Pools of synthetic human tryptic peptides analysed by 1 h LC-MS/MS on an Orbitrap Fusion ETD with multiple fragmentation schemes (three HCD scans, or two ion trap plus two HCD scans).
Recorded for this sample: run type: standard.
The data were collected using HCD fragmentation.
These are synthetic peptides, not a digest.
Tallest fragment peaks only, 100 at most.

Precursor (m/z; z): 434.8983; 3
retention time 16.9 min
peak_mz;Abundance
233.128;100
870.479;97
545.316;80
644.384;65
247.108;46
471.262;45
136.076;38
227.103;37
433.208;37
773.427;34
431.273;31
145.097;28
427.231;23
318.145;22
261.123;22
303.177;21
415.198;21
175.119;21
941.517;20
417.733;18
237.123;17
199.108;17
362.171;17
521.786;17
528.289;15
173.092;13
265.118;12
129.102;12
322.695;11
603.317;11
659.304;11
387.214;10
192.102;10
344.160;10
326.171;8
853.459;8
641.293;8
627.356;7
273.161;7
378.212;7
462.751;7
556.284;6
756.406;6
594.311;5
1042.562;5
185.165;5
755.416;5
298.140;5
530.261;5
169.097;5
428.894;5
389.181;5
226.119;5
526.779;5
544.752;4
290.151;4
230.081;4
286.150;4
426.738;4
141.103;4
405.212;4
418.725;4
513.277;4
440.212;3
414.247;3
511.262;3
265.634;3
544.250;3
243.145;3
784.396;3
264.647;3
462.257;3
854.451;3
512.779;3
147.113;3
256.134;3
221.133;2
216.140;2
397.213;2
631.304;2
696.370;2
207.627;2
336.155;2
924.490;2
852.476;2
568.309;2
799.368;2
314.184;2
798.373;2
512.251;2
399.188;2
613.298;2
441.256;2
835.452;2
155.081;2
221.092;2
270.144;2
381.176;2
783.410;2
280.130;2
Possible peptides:
1. PYTAPEVNKQR | very strong, 99%
Elemental formula: C57H91N17O18
Error: +0.2 ppm
Matched intensity: 90%
Backbone bonds with an ion: 10 of 10
Neutral mass: 1301.673 Da
Stretches of unproven order: none
Peak annotations:
imm(Y) 136.076
internal-AP-28 141.103
internal-TA-28 145.097
internal-TA-18 155.081
internal-AP 169.097
internal-TA 173.092
y1 175.119
internal-PE-28 199.108
y3-17^2 207.627
y3^2 216.140
internal-PE 227.103
a2 233.128
internal-YT-28 237.123
internal-NK 243.145
internal-YT-18 247.108
b2 261.123
y4-17^2 264.647
internal-YT 265.118
internal-TAP 270.144
y4^2 273.161
internal-APE-18 280.130
y2-17 286.150
internal-APE 298.140
y2 303.177
y5-17^2 314.184
internal-YTA-18 318.145
y5^2 322.695
internal-PEV 326.171
internal-YTA 336.155
b3-18 344.160
b3 362.171
y6-18^2 378.212
y6^2 387.214
internal-TAPE 399.188
a4 405.212
y3-17 414.247
b4-18 415.198
y7-18^2 426.738
y7-17^2 427.231
prec-18^3 428.894
y3 431.273
b4 433.208
internal-PEVN 440.212
y8-18^2 462.257
y8-17^2 462.751
y8^2 471.262
b5-18 512.251
y9-18^2 512.779
y9-17^2 513.277
y9^2 521.786
y4-17 528.289
b5 530.261
y4 545.316
internal-PEVNK 568.309
y10-18^2 594.311
y10^2 603.317
y5-17 627.356
b6-18 641.293
y5 644.384
b6 659.304
internal-PEVNKQ 696.370
y6-18 755.416
y6-17 756.406
y6 773.427
y7-18 852.476
y7-17 853.459
y7 870.479
y8-17 924.490
y8 941.517
y9 1042.562